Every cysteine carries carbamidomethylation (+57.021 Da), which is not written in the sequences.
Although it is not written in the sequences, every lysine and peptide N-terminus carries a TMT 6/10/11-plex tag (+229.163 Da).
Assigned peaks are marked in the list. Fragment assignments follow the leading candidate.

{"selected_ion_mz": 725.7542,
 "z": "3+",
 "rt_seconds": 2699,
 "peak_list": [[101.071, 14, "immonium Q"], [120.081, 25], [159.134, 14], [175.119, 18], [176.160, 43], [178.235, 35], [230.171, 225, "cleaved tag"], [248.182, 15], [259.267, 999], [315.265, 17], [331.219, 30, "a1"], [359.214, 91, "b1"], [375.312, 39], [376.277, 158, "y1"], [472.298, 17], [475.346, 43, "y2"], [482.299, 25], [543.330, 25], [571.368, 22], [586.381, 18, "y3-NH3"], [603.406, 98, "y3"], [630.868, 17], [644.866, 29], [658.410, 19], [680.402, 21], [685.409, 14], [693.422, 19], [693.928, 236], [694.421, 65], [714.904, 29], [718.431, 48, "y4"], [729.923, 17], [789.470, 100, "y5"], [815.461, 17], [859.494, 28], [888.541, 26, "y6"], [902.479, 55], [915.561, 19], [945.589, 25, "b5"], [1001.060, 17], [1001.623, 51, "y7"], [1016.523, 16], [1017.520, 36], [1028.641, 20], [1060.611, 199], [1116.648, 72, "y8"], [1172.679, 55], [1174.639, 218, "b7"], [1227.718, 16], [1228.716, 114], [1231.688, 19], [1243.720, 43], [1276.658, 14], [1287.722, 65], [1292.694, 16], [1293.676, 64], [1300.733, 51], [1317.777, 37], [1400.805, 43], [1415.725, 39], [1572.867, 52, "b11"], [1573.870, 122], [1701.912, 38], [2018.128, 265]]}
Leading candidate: EAGKTNDLVADQVK
Conf.: 0.90
Elemental formula: C86[13C]12H166N21[15N]3O30
Monoisotopic mass: 2174.2515 Da
Mass error: -4.9 ppm
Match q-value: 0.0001
Observed mass: 2174.241 Da
Residues the ladder does not order: A2-T5

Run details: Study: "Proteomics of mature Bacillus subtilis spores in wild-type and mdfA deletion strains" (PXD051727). Sampled organism(s): Bacillus subtilis PY79. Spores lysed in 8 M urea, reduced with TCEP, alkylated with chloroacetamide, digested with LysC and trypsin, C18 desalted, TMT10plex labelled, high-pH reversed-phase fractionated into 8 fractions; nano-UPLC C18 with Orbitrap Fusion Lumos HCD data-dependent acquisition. Sample conditions: strain: PY79; material: mature spores; extract: high pH reversed-phase peptide fraction; fraction: 3. Digested with trypsin.